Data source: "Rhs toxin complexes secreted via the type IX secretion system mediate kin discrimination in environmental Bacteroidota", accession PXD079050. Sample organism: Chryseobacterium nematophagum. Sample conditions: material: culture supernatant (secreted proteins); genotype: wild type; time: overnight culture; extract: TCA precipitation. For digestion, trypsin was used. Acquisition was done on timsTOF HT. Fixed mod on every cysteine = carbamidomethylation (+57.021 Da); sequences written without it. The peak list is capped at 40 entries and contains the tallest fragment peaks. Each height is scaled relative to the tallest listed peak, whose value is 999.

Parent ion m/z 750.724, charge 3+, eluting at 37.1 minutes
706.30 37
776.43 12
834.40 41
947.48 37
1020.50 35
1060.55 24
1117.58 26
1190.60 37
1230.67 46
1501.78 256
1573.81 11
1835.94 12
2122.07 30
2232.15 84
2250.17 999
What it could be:
- KGTQYVVQ(+0.98)DLGIIKDDASNGK [fairly confident]
PTMs: deamidation on Q8
Elemental formula: C97H160N26O35
From protein: T9SS C-terminal target domain-containing protein (D1632_00030, A0A3M7LGI3)
Fragment assignments: y7 706.30, b7 776.43, y8 834.40, y9 947.48, b9 1020.50, y11 1117.58, b11 1190.60, y12 1230.67, y15 1573.81, y17 1835.94, y20 2122.07, parent 2250.17